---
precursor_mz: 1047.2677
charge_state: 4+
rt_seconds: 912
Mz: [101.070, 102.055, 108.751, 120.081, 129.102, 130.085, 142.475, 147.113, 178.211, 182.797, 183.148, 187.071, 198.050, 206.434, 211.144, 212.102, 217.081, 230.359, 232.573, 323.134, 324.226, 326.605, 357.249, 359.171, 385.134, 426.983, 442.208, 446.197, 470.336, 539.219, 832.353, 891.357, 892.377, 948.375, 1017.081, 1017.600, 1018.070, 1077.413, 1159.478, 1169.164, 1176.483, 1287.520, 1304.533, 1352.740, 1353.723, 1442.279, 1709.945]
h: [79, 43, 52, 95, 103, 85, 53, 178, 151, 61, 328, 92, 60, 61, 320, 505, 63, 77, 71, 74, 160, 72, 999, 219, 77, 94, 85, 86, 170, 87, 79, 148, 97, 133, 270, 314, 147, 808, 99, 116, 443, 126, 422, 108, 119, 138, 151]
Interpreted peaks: Q immonium 101.070; E immonium 102.055; F immonium 120.081; y1-H2O 129.102; y1-NH3 130.085; y1 147.113; PL-CO internal 183.148; GE internal 187.071; PL internal 211.144; PN internal 212.102; ES internal 217.081; PLL internal 324.226; y3 357.249; PNF internal 359.171; y4 470.336; b9++ 539.219; b7 891.357; b8 948.375; y19++ 1017.081; b9 1077.413; b10-NH3 1159.478; b10 1176.483; b11-NH3 1287.520; b11 1304.533; y16 1709.945
Match: KEEC[+57.0215]ESQGEVQPNFSTSSEPLLSSALNTHELSSILPIK 90%
Elemental formula: C179H289N47O66S; Theoretical neutral mass: 4185.0423 Da; Precursor error: -0.2 ppm; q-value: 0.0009; Neutral mass: 4185.042 Da

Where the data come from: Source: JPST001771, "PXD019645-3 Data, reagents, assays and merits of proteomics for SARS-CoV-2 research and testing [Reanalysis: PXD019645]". Sample details: material: cells. Digestion of the proteins employed trypsin. The data come from Orbitrap Fusion Lumos.